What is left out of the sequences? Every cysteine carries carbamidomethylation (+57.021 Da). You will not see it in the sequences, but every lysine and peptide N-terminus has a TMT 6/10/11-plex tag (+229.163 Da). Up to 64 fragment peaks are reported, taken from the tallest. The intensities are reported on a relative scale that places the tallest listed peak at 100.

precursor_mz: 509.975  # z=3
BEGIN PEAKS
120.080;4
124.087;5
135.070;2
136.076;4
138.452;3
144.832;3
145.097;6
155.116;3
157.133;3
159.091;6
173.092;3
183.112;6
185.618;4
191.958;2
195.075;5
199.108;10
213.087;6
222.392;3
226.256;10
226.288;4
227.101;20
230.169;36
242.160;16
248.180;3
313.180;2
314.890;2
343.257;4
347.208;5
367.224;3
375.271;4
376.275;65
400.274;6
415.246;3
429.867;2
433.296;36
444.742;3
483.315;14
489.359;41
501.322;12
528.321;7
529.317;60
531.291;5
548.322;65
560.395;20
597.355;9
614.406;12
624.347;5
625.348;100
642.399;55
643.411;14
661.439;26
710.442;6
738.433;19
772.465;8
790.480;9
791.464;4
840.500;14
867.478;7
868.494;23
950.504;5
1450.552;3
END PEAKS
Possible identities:
1. LGELPEINGK	very strong, 99%
Modified residues: only the fixed ones
Cleavages seen: 7 of 9
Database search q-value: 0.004
From protein: Alpha-globin transcription factor CP2 (TFCP2, Q12800)
Protein positions: 105-114
Organism: Homo sapiens
Order not shown by the fragments: P5-E6, I7-N8
Explained peaks: 230.169 whole tag, 343.257 b1, 376.275 y1, 400.274 b2, 433.296 y2, 501.322 a3, 529.317 b3, 614.406 a4, 642.399 b4, 840.500 a6, 868.494 b6

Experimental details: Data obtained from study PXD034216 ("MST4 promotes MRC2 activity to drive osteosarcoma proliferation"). Species of origin: Homo sapiens. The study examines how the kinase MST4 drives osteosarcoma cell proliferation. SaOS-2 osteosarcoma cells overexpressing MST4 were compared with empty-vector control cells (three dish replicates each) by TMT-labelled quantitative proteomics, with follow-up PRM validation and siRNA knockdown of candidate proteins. Experimental condition: strain: SaOS-2; material: osteosarcoma cells; tmt mix: MST4 overexpression and empty vector control, three replicates each. The proteins had been digested by trypsin. The measurements used Orbitrap Fusion as the mass spectrometer and HCD for fragmentation.